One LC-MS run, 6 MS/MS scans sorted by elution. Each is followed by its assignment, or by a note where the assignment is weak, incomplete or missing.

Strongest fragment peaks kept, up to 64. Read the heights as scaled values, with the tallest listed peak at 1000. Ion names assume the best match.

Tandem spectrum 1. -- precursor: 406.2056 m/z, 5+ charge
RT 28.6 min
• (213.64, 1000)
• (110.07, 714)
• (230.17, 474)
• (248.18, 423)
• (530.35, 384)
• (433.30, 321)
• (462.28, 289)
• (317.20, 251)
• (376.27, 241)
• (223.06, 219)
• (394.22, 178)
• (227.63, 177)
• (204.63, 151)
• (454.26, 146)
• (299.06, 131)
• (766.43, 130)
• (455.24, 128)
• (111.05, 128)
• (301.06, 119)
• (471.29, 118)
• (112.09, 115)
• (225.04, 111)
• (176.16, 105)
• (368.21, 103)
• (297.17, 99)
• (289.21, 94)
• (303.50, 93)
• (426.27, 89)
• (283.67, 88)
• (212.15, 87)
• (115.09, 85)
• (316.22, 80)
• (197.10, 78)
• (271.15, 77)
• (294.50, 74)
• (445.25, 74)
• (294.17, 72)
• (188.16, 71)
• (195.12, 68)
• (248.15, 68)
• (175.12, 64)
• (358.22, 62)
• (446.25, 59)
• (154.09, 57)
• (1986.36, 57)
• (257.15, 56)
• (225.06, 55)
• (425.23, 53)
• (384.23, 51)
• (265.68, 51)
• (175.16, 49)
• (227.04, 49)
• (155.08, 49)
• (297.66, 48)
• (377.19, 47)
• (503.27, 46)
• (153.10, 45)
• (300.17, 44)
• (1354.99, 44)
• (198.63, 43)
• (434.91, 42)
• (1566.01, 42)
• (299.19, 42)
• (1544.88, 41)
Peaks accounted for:
mz,ion
376.27,y1 +K[+229.1629]
433.30,y2 +G
530.35,y3 +P
265.68,y3^2
317.20,b1 +[+229.1629]-S
454.26,b2 +H
227.63,b2^2
271.15,b3^2 +S
425.23,y5-H2O^2
462.28,y7-H3PO4^2
297.66,b4-H2O^2
503.27,b8-H3PO4^2
289.21,a1
426.27,a2
110.07,imm(H)
112.09,imm(R-NH3)
230.17,whole tag
Peptide call: [+229.1629]-SHSAGRT[+79.9663]PGRT[+79.9663]PGK[+229.1629]
ID confidence: uncertain
Alternatives: [+229.1629]-SHS[+79.9663]AGRTPGRT[+79.9663]PGK[+229.1629] - outside chance; [+229.1629]-SHS[+79.9663]AGRT[+79.9663]PGRTPGK[+229.1629] - outside chance
Organism: Homo sapiens

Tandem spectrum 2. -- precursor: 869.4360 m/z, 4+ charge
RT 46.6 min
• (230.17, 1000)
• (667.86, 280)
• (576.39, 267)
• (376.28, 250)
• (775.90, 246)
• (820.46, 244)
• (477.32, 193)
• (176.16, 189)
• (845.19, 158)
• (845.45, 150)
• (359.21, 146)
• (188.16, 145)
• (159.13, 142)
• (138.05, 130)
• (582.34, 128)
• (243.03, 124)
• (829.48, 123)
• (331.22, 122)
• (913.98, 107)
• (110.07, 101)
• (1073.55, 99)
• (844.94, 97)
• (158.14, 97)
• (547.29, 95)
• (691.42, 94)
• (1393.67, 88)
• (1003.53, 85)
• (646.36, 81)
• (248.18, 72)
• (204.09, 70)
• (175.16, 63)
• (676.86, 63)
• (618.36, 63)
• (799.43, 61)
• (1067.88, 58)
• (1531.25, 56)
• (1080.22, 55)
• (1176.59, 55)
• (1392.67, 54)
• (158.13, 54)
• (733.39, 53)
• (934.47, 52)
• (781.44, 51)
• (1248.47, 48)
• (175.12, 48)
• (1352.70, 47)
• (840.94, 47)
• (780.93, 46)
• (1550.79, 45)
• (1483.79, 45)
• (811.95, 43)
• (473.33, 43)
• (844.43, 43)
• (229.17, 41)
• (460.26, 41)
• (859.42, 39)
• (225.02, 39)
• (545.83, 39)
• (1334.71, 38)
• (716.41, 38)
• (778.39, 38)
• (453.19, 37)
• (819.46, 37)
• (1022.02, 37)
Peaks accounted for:
mz,ion
376.28,y1 +K[+229.1629]
477.32,y2 +T
576.39,y3 +V
691.42,y4 +D
820.46,y5 +E
359.21,b1 +[+229.1629]-E
460.26,b2 +T
547.29,b3 +S
646.36,b4 +V
733.39,b5 +S
545.83,b6^2 +K[+229.1629]
1334.71,b8 +ED
667.86,b8^2
1550.79,b10 +TD
775.90,b10^2
844.43,b11^2 +H
1392.67,b18^2
1003.53,y7-H3PO4
716.41,y9-H3PO4^2
780.93,y10-H3PO4^2
913.98,y12-H3PO4^2
1022.02,y14-H3PO4^2
331.22,a1
618.36,a4
844.94,p-H3PO4^4
110.07,imm(H)
230.17,whole tag
781.44,y10-H3PO4^2 isotope
845.19,p-H3PO4^4 isotope
845.45,p-H3PO4^4 2nd isotope
Peptide call: [+229.1629]-ETSVSK[+229.1629]EDTDHEEK[+229.1629]AS[+79.9663]NEDVTK[+229.1629]
ID confidence: secure
Mods: a TMT 6/10/11-plex tag on the N-terminus, a TMT 6/10/11-plex tag on K6, a TMT 6/10/11-plex tag on K14, phosphorylation on S16 and a TMT 6/10/11-plex tag on K22
Elemental formula: C131[13C]16H241N32[15N]4O57P
Mass error: -2.1 ppm
Intensity explained: 63%
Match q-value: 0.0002
Organism: Homo sapiens

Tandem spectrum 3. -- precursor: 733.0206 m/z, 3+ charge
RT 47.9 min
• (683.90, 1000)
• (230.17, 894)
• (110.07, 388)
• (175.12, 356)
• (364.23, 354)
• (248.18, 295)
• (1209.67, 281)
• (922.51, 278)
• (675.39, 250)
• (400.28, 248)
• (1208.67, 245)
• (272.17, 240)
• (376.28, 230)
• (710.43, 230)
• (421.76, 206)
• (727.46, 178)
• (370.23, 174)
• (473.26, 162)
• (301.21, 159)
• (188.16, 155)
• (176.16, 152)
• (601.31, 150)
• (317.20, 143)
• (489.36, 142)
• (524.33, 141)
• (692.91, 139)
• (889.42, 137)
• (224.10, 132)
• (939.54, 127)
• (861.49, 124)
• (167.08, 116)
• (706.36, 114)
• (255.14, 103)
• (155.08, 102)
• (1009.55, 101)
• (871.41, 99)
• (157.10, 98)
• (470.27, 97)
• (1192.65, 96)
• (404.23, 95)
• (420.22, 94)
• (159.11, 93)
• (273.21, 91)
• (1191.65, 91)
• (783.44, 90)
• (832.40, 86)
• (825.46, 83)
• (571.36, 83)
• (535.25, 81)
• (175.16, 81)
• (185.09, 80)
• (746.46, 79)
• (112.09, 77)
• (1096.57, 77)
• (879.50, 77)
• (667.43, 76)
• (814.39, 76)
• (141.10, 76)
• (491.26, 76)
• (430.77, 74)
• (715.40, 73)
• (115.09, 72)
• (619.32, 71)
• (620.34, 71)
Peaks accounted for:
mz,ion
175.12,y1 +R
272.17,y2 +P
727.46,y6
364.23,y6^2
939.54,y8 +PD
470.27,y8^2
317.20,b1 +[+229.1629]-S
404.23,b2 +S
491.26,b3 +S
619.32,b4 +Q
706.36,b5 +S
255.14,y2-NH3
524.33,y4-NH3
710.43,y6-NH3
825.46,y7-NH3
922.51,y8-NH3
1009.55,y9-NH3
1096.57,y10-NH3
1192.65,y11-H2O
473.26,b3-H2O
601.31,b4-H2O
832.40,b7-H3PO4
889.42,b8-H3PO4
112.09,imm(R-NH3)
230.17,whole tag
Peptide call: [+229.1629]-SSSQSGS[+79.9663]GPSSPDSVLRPR
ID confidence: uncertain
Alternatives: [+229.1629]-SSSQS[+79.9663]GSGPSSPDSVLRPR - outside chance; [+229.1629]-SSSQSGSGPSS[+79.9663]PDSVLRPR - outside chance
Organism: Homo sapiens

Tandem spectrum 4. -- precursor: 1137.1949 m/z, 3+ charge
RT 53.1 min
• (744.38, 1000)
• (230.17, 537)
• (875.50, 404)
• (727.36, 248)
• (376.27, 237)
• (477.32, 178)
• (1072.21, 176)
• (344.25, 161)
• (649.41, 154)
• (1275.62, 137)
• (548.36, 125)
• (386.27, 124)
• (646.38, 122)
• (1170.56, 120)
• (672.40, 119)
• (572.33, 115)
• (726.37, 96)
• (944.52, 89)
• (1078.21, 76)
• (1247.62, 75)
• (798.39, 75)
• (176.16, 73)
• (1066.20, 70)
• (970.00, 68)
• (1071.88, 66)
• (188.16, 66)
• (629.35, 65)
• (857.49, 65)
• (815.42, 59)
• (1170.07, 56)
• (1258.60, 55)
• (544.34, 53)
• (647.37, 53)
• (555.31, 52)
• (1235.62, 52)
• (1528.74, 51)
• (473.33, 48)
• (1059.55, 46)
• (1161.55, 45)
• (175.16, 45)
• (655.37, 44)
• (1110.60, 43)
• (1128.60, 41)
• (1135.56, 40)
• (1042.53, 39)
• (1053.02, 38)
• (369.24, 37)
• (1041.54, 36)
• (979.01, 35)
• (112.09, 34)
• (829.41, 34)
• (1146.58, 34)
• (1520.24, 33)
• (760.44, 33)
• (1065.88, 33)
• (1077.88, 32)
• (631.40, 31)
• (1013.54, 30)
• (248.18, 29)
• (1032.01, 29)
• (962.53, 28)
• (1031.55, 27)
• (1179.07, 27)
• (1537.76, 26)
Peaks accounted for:
mz,ion
376.27,y1 +K[+229.1629]
477.32,y2 +T
548.36,y3 +A
649.41,y4 +T
875.50,y6 +PE
386.27,b1 +[+229.1629]-R
572.33,b3 +GE
629.35,b4 +G
744.38,b5 +D
815.42,b6 +A
1059.55,b8 +PF
1146.58,b9 +S
1275.62,b10 +E
631.40,y4-H2O
760.44,y5-H2O
857.49,y6-H2O
944.52,y7-H3PO4
1031.55,y8-H3PO4
1128.60,y9-H3PO4
555.31,b3-NH3
726.37,b5-H2O
727.36,b5-NH3
798.39,b6-NH3
1258.60,b10-NH3
1135.56,b20-H3PO4^2
544.34,a3
1247.62,a10
112.09,imm(R-NH3)
230.17,whole tag
Peptide call: [+229.1629]-RGEGDAPFSEPGTTS[+79.9663]TQRPSS[+79.9663]PETATK[+229.1629]
ID confidence: outside chance
Alternatives: [+229.1629]-RGEGDAPFSEPGTT[+79.9663]STQRPSS[+79.9663]PETATK[+229.1629] - outside chance; [+229.1629]-RGEGDAPFSEPGT[+79.9663]TSTQRPSS[+79.9663]PETATK[+229.1629] - outside chance; [+229.1629]-RGEGDAPFSEPGTTST[+79.9663]QRPSS[+79.9663]PETATK[+229.1629] - outside chance

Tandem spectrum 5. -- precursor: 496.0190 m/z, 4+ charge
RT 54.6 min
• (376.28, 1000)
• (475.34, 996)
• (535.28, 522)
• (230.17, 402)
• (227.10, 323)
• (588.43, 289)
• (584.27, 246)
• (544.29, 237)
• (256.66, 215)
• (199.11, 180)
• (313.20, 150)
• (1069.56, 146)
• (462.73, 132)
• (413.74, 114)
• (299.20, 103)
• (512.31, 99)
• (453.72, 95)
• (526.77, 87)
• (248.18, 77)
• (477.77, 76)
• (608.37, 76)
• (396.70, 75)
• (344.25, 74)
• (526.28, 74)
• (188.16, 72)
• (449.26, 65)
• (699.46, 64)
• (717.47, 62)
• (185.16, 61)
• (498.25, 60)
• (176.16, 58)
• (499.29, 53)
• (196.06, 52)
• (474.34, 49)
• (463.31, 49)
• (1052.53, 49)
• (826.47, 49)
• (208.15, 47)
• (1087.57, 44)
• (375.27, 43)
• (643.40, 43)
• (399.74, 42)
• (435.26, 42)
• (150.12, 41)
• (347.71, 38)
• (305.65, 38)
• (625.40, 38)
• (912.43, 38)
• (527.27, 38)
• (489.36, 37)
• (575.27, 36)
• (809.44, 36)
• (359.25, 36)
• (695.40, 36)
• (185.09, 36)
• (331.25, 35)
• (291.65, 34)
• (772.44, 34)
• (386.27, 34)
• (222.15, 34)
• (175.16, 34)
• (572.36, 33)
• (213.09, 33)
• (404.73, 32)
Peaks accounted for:
mz,ion
376.28,y1 +K[+229.1629]
475.34,y2 +V
588.43,y3 +I
717.47,y4 +E
386.27,b1 +[+229.1629]-R
222.15,b2^2 +G
305.65,b3^2 +S[+79.9663]
462.73,b6^2 +LSN
498.25,b7^2 +A
584.27,b9^2 +GD
359.25,y1-NH3
699.46,y4-H2O
512.31,b3-H3PO4
256.66,b3-H3PO4^2
625.40,b4-H3PO4
313.20,b4-H3PO4^2
396.70,b5-H2O^2
826.47,b6-H3PO4
413.74,b6-H3PO4^2
453.72,b6-H2O^2
449.26,b7-H3PO4^2
477.77,b8-H3PO4^2
1069.56,b9-H3PO4
535.28,b9-H3PO4^2
575.27,b9-H2O^2
185.09,int. DP-CO
199.11,int. PE-CO
213.09,int. DP
227.10,int. PE
230.17,whole tag
Peptide call: [+229.1629]-RGS[+79.9663]LSNAGDPEIVK[+229.1629]
ID confidence: secure
Mods: a TMT 6/10/11-plex tag on the N-terminus, phosphorylation on S3 and a TMT 6/10/11-plex tag on K14
Elemental formula: C76[13C]8H144N21[15N]2O29P
Mass error: +1.1 ppm
Intensity explained: 75%
Organism: Homo sapiens

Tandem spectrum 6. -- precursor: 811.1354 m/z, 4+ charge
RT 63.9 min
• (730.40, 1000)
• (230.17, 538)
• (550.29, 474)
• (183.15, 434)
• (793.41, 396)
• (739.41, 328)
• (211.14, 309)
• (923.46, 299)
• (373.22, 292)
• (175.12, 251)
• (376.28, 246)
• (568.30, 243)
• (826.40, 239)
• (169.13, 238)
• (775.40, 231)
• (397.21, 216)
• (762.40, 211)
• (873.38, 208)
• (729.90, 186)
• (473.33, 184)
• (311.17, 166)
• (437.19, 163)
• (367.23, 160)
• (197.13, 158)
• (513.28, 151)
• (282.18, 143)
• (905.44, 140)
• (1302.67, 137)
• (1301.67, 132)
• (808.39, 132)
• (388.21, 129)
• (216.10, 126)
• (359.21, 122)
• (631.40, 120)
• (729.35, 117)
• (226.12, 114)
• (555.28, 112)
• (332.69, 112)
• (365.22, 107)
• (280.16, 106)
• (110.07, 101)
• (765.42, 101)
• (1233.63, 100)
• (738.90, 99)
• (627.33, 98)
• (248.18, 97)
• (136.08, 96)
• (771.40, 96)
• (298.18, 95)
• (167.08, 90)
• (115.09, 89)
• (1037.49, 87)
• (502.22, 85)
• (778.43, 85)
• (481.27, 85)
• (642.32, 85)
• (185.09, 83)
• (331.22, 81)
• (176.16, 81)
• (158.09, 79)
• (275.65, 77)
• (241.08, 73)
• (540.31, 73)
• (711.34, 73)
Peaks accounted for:
mz,ion
175.12,y1 +R
373.22,y3 +PT
367.23,b1 +[+229.1629]-H
481.27,b3 +GG
873.38,b6 +S[+79.9663]PQ
437.19,b6^2
158.09,y1-NH3
513.28,y5-H3PO4
642.32,y6-H3PO4
729.35,y7-H3PO4
826.40,y8-H3PO4
923.46,y9-H3PO4
502.22,y9-H2O^2
1037.49,y10-H3PO4
1233.63,y12-H3PO4
550.29,b4-H3PO4
275.65,b4-H3PO4^2
775.40,b6-H3PO4
388.21,b6-H3PO4^2
1302.67,b24-H3PO4^2
280.16,int. PLS-H2O
282.18,int. PLA
298.18,int. PLS
311.17,int. PVN
555.28,int. PLSQE
110.07,imm(H)
230.17,whole tag
Peptide call: [+229.1629]-HGGS[+79.9663]PQPLATTPLSQEPVNPPSEAS[+79.9663]PTR
ID confidence: uncertain
Alternatives: [+229.1629]-HGGSPQPLATT[+79.9663]PLSQEPVNPPSEAS[+79.9663]PTR - outside chance; [+229.1629]-HGGSPQPLAT[+79.9663]TPLSQEPVNPPSEAS[+79.9663]PTR - outside chance; [+229.1629]-HGGSPQPLATTPLS[+79.9663]QEPVNPPSEAS[+79.9663]PTR - outside chance
Organism: Homo sapiens

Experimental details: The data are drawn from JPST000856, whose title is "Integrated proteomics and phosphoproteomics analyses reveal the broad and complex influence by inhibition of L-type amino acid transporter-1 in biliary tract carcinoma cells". The sample originates from Homo sapiens. Experimental condition: strain: KKU-100; material: biliary tract cancer cells; extract: IMAC phosphopeptide enrichment. Cleavage enzyme: trypsin. The instrument used was Q Exactive.